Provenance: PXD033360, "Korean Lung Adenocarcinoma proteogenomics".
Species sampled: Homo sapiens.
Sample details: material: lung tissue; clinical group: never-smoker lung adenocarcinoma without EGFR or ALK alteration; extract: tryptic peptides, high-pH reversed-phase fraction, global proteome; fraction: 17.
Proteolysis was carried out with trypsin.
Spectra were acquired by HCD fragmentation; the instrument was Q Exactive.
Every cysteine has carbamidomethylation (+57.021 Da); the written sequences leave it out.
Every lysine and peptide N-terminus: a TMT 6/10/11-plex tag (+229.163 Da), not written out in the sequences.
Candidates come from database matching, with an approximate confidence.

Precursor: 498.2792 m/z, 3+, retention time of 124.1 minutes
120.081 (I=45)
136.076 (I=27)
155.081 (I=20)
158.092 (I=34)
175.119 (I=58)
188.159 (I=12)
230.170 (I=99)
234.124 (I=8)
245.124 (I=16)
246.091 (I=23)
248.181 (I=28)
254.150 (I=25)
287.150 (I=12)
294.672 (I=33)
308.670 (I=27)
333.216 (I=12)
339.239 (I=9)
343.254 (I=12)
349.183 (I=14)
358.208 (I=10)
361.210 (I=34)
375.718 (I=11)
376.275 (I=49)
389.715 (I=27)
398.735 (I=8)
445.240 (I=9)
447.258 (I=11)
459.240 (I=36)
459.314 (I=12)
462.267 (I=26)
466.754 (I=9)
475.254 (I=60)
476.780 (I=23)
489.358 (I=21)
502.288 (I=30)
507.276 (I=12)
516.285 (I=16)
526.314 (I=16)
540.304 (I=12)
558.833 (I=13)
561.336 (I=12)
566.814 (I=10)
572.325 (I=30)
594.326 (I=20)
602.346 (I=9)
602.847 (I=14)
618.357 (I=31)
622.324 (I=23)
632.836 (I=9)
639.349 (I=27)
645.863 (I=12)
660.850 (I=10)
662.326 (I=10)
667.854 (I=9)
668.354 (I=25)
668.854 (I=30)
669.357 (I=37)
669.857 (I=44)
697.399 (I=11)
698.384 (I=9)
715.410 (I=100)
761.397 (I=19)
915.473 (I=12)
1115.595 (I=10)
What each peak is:
y1	175.119
y3	349.183
y4	462.267
y5	561.336
y6	618.357
y7	715.410
y7++	358.208
y10++	566.814
b1	361.210
b2	475.254
b3	622.324
b4++	389.715
b6++	466.754
b7++	516.285
y1-NH3	158.092
y2-NH3	245.124
y4-NH3	445.240
y7-H2O	697.399
y7-NH3	698.384
y10-NH3	1115.595
b4-NH3	761.397
b6-NH3	915.473
b7-H2O++	507.276
a1	333.216
a2	447.258
a3	594.326
int(PG)	155.081
int(PGV)	254.150
imm F	120.081
cleaved tag	230.170
Matches:
1) MNFRPGVLSSR | 0.99
Chemical formula: C62[13C]4H110N19[15N]O17S | Theoretical neutral mass: 1491.8183 Da | Backbone bonds with an ion: 9 of 10 | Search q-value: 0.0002 | Protein's organism: Homo sapiens | Precursor neutral mass: 1491.816 Da